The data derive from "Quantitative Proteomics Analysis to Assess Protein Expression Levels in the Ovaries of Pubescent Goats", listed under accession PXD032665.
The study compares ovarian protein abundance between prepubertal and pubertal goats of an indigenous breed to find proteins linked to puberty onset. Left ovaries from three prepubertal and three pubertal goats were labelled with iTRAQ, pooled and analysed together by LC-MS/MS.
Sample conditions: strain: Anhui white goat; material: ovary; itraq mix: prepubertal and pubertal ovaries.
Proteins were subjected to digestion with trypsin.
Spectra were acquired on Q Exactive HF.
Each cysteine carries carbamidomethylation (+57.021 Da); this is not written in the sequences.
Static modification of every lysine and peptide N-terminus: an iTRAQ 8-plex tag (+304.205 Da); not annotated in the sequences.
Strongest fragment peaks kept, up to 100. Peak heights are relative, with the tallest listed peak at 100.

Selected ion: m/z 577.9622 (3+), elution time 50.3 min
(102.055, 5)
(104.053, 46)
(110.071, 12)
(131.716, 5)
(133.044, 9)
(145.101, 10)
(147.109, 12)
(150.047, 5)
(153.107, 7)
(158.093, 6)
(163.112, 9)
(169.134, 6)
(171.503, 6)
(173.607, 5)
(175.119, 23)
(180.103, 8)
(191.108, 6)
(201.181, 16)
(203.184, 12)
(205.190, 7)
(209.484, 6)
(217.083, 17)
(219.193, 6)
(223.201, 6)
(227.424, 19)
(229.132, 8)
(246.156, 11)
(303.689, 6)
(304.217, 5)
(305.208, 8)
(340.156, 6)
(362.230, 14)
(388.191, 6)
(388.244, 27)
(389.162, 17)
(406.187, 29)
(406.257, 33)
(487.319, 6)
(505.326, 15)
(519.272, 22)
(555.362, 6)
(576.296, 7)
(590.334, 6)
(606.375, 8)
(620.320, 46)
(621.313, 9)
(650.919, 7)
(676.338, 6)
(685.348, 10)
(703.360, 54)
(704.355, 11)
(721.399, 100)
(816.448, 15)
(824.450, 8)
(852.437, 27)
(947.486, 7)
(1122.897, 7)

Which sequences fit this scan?
TVTDMLM(+15.99)TICAR, probability 95%

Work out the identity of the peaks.
721.399 b4, 104.053 imm. M, 620.320 y5, 406.257 b1, 406.187 y3, 852.437 b5, 175.119 y1, 519.272 y4, 389.162 y3-NH3, 217.083 internal TD, 505.326 b2, 246.156 y2, 133.044 imm. C(cam), 824.450 a5, 229.132 y2-NH3, 606.375 b3, 158.093 y1-NH3, 487.319 b2-H2O

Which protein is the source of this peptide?
Talin 1 (TLN1, A0A452DTD0), residues 107 to 118 (shared; other genes: 1).

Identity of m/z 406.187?
The ion y3 accounts for m/z 406.187: the last 3 residues (CAR), charge 1+.

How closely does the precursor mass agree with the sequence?
The calculated value is m/z 577.9630, and the resulting error is -1.4 ppm.